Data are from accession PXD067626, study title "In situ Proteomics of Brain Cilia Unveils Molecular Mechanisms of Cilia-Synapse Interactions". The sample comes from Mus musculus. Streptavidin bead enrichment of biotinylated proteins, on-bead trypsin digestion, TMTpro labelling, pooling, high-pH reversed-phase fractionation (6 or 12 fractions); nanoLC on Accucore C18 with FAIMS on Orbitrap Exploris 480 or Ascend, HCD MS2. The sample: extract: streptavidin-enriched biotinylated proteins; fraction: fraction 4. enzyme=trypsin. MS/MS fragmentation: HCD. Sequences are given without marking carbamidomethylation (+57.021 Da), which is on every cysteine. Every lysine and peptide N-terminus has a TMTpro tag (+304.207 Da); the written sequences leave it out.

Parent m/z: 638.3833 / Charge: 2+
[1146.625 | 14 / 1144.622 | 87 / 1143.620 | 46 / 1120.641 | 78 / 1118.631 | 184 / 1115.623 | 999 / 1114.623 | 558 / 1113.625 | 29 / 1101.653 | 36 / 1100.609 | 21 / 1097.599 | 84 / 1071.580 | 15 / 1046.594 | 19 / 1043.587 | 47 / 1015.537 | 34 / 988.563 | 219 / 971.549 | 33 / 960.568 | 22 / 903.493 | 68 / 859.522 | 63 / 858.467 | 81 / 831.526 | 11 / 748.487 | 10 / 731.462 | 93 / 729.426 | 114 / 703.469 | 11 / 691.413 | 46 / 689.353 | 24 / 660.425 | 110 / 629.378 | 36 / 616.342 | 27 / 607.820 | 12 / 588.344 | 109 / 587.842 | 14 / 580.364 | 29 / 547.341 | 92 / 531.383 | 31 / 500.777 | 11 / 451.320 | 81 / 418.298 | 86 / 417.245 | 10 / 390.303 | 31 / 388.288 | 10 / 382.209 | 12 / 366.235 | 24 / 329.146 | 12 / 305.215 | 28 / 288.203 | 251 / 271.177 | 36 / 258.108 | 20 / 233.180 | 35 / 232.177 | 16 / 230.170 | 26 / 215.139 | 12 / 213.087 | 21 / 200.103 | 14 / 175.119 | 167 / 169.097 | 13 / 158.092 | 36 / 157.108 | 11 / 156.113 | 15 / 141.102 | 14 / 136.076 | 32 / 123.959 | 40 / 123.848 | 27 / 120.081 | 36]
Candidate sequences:
#1 LELAQELR, probability 99%
Modified residues: only the fixed ones | Precursor mass error: +0.1 ppm | Intensity explained: 34% | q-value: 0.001
What each peak is:
175.119	y1
288.203	y2
417.245	y3
616.342	y5
729.426	y6
858.467	y7
418.298	b1
547.341	b2
660.425	b3
731.462	b4
859.522	b5
988.563	b6
1101.653	b7
157.108	y1-18
158.092	y1-17
271.177	y2-17
390.303	a1
703.469	a4
831.526	a5
960.568	a6
629.378	p-18(2+)
329.146	internal-AQE
305.215	intact tag